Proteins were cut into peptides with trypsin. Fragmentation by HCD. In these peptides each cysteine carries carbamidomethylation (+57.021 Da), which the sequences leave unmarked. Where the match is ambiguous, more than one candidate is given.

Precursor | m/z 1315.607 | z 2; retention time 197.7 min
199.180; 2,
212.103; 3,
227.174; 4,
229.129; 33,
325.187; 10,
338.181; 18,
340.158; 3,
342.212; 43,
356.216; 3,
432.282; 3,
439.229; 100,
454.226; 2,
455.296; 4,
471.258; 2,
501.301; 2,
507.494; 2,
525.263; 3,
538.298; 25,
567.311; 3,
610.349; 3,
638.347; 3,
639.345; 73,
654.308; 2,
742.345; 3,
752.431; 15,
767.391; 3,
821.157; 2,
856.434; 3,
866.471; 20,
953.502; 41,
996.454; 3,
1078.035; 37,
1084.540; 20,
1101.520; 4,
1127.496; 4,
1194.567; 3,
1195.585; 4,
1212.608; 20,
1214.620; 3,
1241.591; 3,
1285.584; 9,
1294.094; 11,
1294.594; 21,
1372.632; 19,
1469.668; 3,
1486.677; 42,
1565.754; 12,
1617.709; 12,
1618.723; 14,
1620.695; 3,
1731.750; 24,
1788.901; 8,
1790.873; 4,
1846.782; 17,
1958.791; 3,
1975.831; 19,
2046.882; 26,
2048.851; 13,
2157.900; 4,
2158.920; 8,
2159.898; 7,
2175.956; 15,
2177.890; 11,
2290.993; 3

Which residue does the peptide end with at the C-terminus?
Arginine, i.e. R.

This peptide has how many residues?
Its length is 22 residues.

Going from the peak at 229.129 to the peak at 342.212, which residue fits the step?
The two peaks differ by 113.083; this matches leucine or isoleucine (L/I), residue mass 113.084.

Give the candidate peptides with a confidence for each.
(carb)-GKLIEAEDNMNCQMSNITVTYR
P(correct): 95%
Not ruled out: nothing close

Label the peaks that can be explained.
199.18,int(LI-CO)
212.10,b2-NH3
227.17,int(LI)
229.13,b2
325.19,b3-NH3
338.18,y2
342.21,b3
356.22,int(LIE)
439.23,y3
455.30,b4
538.30,y4
567.31,b5-NH3
638.35,b6-NH3
639.35,y5
752.43,y6
767.39,b7-NH3
866.47,y7
953.50,y8
1084.54,y9
1127.50,b10-NH3
1195.59,y10-NH3
1212.61,y10
1372.63,y11
1486.68,y12
1617.71,y13
1618.72,y13 isotope
1731.75,y14
1846.78,y15
1958.79,y16-NH3
1975.83,y16
2046.88,y17
2157.90,y18-H2O
2158.92,y18-H2O isotope